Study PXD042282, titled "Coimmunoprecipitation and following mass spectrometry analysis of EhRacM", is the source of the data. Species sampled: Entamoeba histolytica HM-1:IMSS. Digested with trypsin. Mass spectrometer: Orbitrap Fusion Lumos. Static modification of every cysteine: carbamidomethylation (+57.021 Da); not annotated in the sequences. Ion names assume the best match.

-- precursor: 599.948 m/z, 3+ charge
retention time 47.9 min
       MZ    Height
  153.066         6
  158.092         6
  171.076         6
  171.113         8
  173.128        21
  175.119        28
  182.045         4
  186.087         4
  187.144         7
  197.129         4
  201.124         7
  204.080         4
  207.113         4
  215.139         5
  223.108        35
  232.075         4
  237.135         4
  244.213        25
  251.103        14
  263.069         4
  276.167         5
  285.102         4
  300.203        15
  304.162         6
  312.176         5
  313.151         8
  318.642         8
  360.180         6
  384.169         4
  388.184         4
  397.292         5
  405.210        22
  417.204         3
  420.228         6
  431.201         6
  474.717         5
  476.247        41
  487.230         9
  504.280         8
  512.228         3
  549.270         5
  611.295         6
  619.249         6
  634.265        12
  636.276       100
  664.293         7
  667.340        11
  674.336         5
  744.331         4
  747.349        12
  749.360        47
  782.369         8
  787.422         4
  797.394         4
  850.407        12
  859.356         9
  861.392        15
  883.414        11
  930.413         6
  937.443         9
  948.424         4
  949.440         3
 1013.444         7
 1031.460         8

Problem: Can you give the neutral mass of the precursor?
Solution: The m/z less the proton mass (1.00728), all multiplied by 3, is 1796.822 Da.

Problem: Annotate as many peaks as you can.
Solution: 636.276 = y5, 749.360 = y6, 476.247 = y4, 223.108 = a2, 175.119 = y1, 405.210 = y3, 861.392 = b7, 251.103 = b2, 747.349 = b6, 850.407 = y7, 634.265 = b5, 487.230 = b4, 937.443 = y8, 1031.460 = b9-H2O, 318.642 = y5++, 187.144 = int(TL-CO), 619.249 = y5-NH3, 930.413 = b8-H2O, 158.092 = y1-NH3, 431.201 = b7++, 304.162 = y2, 474.717 = b8++, 215.139 = int(TL), 948.424 = b8, 388.184 = y3-NH3, 232.075 = int(CA), 285.102 = int(HM[Oxidation]), 384.169 = int(VHM[Oxidation]), 237.135 = int(VH), 797.394 = b7-CH4SO, 197.129 = int(TL-H2O), 204.080 = int(CA-CO), 512.228 = int(HM[Oxidation]LN)

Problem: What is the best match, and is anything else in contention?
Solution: SYVHM[Oxidation]LNSTLCATER
Conf.: high
Probably co-isolated: SLDKETLQTDYVETR/3 at m/z 599.97, with 201.124 = b2, 276.167 = y2, 504.280 = y4, 667.340 = y5, 674.336 = b6, 782.369 = y6, 787.422 = b7, 883.414 = y7